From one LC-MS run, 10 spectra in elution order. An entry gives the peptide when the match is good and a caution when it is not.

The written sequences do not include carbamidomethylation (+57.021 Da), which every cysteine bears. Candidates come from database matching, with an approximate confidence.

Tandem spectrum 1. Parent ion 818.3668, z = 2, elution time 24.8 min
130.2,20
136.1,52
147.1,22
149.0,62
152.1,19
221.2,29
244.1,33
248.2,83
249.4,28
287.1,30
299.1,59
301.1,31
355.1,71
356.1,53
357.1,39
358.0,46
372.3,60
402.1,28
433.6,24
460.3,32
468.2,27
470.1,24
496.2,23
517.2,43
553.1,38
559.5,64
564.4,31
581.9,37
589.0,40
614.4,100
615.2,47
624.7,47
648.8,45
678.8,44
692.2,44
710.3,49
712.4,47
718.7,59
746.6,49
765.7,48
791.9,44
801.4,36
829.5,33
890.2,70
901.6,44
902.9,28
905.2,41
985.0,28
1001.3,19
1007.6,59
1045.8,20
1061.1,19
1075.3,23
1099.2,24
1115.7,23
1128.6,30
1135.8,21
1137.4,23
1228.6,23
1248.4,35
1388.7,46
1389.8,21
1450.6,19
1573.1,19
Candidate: DQQEQVREDMETK, probability 75%; or anything else, probability 25%
Fragment matches:
mz,ion
130.2,y_1-NH3
147.1,y_1
244.1,b_2
248.2,y_2
372.3,b_3
1007.6,y_8
1128.6,b_9
1135.8,y_9
1388.7,b_11
1389.8,b_11 isotope

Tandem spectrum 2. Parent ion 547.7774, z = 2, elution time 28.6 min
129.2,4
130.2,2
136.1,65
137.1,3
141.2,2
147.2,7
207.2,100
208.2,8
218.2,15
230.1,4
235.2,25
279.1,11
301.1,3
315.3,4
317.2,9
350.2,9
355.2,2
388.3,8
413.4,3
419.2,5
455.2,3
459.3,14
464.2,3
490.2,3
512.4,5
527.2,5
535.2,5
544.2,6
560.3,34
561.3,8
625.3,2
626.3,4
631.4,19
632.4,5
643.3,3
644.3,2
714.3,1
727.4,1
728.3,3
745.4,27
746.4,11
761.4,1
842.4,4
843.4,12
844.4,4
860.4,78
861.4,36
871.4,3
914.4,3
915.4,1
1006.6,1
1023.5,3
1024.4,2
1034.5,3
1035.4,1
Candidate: no peptide assigned

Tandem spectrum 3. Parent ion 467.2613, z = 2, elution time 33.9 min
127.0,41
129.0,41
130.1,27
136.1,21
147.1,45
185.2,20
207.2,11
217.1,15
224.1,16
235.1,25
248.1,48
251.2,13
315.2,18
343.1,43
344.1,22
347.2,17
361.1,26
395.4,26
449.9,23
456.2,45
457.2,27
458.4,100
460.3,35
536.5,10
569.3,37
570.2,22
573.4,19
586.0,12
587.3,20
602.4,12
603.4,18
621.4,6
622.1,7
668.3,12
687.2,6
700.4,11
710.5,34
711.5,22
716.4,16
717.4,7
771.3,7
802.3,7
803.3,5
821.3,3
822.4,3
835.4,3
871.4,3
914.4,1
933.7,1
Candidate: no reliable match

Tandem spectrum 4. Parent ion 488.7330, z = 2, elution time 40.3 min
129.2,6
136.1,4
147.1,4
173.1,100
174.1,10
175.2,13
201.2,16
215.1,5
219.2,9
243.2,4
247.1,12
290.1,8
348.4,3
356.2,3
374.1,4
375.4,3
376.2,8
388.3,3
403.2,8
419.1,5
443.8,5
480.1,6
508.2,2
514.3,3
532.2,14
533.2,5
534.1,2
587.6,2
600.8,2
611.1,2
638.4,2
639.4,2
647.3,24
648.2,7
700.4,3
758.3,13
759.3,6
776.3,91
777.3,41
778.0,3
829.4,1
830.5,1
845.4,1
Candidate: SIEDEIDR, probability 95%
PTMs: none | Explained intensity: 74% | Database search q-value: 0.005 | Protein: NPC intracellular cholesterol transporter 1 isoform X1 (npc1, A0A2R8Q2J0) | Taxon: Danio rerio | Order not shown by the fragments: S1-I2
Fragment matches:
mz,ion
173.1,a_2
175.2,y_1
201.2,b_2
290.1,y_2
403.2,y_3
514.3,y_4-H2O
532.2,y_4
533.2,y_4 isotope
647.3,y_5
648.2,y_5 isotope
758.3,y_6-H2O
776.3,y_6
777.3,y_6 isotope

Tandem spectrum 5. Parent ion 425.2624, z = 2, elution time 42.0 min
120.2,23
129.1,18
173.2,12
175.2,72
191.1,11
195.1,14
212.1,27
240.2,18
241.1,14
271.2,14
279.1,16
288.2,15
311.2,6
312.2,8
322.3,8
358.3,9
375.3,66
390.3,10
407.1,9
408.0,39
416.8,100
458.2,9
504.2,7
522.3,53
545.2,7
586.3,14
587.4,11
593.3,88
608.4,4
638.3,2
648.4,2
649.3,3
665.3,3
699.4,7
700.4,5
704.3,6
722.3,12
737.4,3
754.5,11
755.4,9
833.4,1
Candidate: none found

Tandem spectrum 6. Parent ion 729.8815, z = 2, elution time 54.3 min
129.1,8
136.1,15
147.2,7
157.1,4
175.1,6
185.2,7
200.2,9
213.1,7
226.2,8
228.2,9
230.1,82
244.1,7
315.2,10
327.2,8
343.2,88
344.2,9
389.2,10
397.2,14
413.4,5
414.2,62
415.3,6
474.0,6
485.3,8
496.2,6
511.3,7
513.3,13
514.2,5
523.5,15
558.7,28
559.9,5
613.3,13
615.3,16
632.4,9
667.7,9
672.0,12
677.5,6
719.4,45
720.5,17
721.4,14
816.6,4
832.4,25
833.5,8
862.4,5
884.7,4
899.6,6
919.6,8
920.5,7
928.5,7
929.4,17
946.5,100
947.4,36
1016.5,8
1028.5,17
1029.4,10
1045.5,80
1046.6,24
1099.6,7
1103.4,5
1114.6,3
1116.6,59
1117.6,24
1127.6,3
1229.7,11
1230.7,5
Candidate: unknown

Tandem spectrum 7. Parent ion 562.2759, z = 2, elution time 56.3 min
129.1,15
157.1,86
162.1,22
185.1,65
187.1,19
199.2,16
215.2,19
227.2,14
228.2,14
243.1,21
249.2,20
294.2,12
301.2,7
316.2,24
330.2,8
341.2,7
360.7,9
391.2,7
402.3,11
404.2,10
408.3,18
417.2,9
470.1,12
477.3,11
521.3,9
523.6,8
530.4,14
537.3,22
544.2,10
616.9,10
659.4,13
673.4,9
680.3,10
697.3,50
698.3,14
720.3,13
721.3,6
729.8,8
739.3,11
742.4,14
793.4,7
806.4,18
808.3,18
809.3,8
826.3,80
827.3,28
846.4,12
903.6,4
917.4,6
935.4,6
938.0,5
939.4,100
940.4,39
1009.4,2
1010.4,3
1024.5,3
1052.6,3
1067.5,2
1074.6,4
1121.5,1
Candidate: ALLECENFK, probability 99%
PTMs: only the fixed ones | Explained intensity: 55% | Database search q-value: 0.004 | Order not shown by the fragments: F8-K9
Fragment matches:
mz,ion
129.1,y_1-H2O
157.1,a_2
185.1,b_2
294.2,y_2
391.2,y_3-NH3
408.3,y_3
537.3,y_4
680.3,y_5-NH3
697.3,y_5
808.3,y_6-H2O
809.3,y_6-H2O isotope
826.3,y_6
827.3,y_6 isotope
939.4,y_7
940.4,y_7 isotope
1052.6,y_8

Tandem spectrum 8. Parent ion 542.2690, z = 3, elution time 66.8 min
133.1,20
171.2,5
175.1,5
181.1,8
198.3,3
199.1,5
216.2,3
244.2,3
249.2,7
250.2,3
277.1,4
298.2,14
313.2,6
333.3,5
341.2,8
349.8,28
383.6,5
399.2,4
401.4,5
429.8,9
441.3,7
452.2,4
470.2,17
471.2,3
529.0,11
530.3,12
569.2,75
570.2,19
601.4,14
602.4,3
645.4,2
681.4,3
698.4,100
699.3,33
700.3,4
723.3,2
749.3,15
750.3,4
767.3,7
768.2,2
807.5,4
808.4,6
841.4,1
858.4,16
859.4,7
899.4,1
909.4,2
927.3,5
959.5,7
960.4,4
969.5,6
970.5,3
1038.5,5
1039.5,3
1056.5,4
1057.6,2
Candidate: no confident match

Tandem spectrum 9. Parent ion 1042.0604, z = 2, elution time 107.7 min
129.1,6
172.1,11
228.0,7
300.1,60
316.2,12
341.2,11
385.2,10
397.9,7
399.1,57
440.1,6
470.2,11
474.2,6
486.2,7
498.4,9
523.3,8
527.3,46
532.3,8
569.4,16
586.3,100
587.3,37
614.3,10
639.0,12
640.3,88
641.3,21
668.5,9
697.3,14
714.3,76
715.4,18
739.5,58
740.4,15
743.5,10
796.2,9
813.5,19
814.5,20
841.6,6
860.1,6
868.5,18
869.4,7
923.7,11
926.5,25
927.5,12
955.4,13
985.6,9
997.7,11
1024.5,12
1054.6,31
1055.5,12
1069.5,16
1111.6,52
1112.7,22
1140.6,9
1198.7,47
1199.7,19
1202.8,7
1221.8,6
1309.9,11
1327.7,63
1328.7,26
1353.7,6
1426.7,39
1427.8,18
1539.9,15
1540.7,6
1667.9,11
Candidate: unidentified

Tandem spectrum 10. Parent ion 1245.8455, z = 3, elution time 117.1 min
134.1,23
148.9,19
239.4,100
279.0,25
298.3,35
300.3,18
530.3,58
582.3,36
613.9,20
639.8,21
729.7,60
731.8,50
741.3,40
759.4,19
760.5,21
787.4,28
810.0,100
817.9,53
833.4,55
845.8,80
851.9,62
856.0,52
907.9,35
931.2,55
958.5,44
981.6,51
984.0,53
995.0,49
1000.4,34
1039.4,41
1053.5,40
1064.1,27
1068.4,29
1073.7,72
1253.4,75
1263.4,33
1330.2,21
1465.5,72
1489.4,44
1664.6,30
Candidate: unknown

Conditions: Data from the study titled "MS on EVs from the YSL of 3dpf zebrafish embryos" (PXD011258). Sample species: Danio rerio. Sample details: material: extracellular vesicles. Digestion of the proteins employed trypsin. Instrument and fragmentation method: LTQ Orbitrap, HCD. Low-resolution MS/MS; allow 0.5 m/z on fragment masses.